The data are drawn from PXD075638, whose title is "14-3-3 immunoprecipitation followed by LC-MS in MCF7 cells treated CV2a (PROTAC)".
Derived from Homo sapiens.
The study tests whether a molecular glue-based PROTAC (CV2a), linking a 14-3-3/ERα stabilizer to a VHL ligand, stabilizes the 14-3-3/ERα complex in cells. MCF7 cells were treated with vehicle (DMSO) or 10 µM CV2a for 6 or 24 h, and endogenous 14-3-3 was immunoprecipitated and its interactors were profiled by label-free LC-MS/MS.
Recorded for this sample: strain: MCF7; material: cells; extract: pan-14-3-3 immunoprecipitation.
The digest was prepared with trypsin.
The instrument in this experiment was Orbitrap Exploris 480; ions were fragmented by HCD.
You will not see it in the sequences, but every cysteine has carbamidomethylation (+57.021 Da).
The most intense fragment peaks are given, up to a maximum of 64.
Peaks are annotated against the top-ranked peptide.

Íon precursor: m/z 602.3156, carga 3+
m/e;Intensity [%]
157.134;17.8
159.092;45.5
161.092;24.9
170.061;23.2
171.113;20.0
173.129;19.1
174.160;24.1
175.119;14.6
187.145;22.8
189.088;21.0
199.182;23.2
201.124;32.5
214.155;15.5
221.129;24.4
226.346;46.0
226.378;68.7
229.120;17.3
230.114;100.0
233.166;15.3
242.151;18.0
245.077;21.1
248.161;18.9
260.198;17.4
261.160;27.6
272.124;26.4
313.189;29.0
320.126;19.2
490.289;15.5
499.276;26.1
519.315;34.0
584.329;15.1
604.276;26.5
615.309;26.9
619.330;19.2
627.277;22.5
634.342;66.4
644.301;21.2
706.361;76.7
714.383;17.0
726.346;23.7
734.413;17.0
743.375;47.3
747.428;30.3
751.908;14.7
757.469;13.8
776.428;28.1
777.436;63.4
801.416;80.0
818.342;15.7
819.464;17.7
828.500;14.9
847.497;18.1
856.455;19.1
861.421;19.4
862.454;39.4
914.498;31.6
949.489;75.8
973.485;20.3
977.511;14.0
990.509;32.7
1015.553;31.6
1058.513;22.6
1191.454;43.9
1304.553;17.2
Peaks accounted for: 248.161: y2; 519.315: y5; 634.342: y6; 747.428: y7; 862.454: y8; 949.489: y9; 644.301: b5; 743.375: b6; 856.455: b7; 1058.513: b9; 801.416: y15-17(2+); 627.277: b5-17; 726.346: b6-17; 159.092: imm. W
Shortlist:
1) WDDKVVISDIDGTITK 0.99
Modified residues: none; Molecular formula: C80H129N19O28; Calculated mass: 1803.9254 Da; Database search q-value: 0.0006; Protein match: Phosphatidate phosphatase LPIN3 (LPIN3, Q9BQK8); Organism: Homo sapiens; Order not fixed by the main ion series: W1-V5, G12-I14, T15-K16